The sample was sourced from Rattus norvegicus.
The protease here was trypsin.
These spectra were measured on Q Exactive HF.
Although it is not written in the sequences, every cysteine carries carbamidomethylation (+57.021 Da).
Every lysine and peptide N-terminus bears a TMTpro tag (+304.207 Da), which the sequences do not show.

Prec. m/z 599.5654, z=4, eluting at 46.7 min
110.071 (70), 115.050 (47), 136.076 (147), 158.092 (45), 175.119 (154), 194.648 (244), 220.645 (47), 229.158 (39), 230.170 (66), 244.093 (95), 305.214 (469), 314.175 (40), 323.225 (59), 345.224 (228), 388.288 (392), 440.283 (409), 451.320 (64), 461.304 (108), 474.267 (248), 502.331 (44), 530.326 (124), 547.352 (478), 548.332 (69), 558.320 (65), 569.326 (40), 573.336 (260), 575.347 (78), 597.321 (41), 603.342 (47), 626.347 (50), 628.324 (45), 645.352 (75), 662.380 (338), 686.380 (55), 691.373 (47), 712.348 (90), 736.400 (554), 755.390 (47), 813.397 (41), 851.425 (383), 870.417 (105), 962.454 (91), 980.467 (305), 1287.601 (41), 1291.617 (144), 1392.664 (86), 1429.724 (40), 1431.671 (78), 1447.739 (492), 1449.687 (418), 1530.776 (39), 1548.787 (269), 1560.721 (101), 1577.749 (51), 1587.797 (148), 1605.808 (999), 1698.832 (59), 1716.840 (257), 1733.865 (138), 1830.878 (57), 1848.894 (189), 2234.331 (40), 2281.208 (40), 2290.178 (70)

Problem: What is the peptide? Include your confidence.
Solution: NKDQGTYEDYVEGLR
Certainty: confident, 99%

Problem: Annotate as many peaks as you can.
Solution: 175.119 = y1 +R, 345.224 = y3 +GL, 474.267 = y4 +E, 573.336 = y5 +V, 736.400 = y6 +Y, 851.425 = y7 +D, 980.467 = y8 +E, 158.092 = y1-NH3, 962.454 = y8-H2O, 136.076 = Imm-Y, 305.214 = cleaved tag

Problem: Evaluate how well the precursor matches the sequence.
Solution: +0.5 ppm, based on a calculated m/z of 599.5651.

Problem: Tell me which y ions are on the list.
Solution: y1, y3, y4, y5, y6, y7 and y8.

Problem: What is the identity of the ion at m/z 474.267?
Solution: m/z 474.267 = y4; the last 4 residues (EGLR), charge 1+.

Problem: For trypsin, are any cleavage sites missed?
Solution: After K2; 1 in total.